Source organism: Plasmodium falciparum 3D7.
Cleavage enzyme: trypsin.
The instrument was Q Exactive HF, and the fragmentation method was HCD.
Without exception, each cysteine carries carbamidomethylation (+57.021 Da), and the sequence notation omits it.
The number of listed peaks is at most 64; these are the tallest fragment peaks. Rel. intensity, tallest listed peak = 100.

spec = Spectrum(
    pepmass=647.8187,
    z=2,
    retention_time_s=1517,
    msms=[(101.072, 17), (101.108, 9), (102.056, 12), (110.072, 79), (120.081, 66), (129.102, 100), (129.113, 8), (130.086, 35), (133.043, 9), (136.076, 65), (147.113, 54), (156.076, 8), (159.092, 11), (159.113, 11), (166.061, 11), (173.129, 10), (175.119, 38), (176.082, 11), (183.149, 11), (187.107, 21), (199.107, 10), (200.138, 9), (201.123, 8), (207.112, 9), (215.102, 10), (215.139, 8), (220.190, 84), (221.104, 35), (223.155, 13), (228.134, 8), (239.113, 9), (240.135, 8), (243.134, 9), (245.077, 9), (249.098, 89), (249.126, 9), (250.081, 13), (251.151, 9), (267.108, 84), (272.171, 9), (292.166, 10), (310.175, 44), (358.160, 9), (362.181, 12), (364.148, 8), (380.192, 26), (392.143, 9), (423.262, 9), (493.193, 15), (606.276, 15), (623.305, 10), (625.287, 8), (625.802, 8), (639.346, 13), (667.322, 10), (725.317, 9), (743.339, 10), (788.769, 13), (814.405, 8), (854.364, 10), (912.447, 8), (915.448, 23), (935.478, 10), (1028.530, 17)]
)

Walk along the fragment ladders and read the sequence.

Precursor: m/z 647.8187; charge: 2+; neutral mass: 1293.623 Da.

y ions in order from the C-terminus, measured from water plus a proton (19.018):
y1 147.113: +128.095 = K
y2 310.175: +163.062 = Y
y3 423.262: +113.087 = L/I
y5 667.322: +244.060 = a gap, perhaps D + E
y6 814.405: +147.083 = F
y7 915.448: +101.043 = T
y8 1028.530: +113.082 = L/I
Difference between MH+ and the last y ion: 266.10 = a gap, perhaps E + H

b series, read from the N-terminus, starting from a proton (1.007):
b2 267.108: +266.101 = a gap, perhaps E + H
b3 380.192: +113.084 = L/I
b? 743.339: +363.147 = an unresolved gap

Given the precursor mass, the b ion at 743.339 and the y ion at 667.322 break bonds that are 115.02 apart: D
Given the precursor mass, the b ion at 743.339 and the y ion at 423.262 break bonds that are 129.04 apart: E

Putting the steps together: <gap 266.101>LTFDELYK. This is not a full sequence. L = Leu or Ile.

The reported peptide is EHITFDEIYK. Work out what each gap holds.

EH accounts for the 266.101 gap (calc. 266.102).
Its calculated mass is 1293.624 Da, and the precursor gives 1293.623.

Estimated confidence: 99%
Annotated peaks: [(129.102, "y1-H2O"), (249.098, "b2-H2O"), (267.108, "b2"), (110.072, "immonium H"), (120.081, "immonium F"), (136.076, "immonium Y"), (147.113, "y1"), (310.175, "y2"), (130.086, "y1-NH3"), (380.192, "b3"), (915.448, "y7"), (1028.530, "y8"), (493.193, "int TFDE"), (223.155, "int HI-CO"), (362.181, "b3-H2O"), (102.056, "a1"), (743.339, "b6"), (854.364, "b7-H2O"), (292.166, "y2-H2O"), (667.322, "y5"), (101.108, "immonium K"), (251.151, "int HI"), (245.077, "int DE"), (243.134, "int EI"), (392.143, "int FDE"), (725.317, "b6-H2O"), (423.262, "y3"), (358.160, "int DEI"), (249.126, "int TF"), (239.113, "a2"), (364.148, "int TFD"), (814.405, "y6"), (215.139, "int IT")]